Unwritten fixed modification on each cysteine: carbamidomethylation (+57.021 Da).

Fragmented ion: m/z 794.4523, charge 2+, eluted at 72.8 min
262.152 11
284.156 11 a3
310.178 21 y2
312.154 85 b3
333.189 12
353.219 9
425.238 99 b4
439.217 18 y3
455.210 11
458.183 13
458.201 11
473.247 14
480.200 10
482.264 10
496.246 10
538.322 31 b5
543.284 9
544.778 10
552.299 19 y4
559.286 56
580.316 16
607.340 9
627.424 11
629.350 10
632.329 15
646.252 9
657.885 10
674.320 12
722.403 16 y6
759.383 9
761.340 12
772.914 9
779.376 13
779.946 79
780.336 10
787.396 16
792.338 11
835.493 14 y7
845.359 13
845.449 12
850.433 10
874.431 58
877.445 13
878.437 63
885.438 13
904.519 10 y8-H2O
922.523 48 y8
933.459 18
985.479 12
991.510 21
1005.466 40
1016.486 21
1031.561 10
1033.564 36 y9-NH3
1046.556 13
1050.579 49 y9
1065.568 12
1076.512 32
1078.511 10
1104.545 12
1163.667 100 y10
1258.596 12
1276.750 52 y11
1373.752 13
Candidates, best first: {"DPVLLQSLGLLEYK": 0.99}
PTMs: none; Mass error: -1.2 ppm; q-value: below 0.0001; Order not fixed by the main ion series: D1-V3, G9-L10, Y13-K14

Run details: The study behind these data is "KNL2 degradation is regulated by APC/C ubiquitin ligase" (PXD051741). The biological source of the sample is Arabidopsis thaliana. Sample details: extract: IgG bead affinity purification, in-gel tryptic digest. Digestion: trypsin. The mass spectrometer used for acquisition was maXis.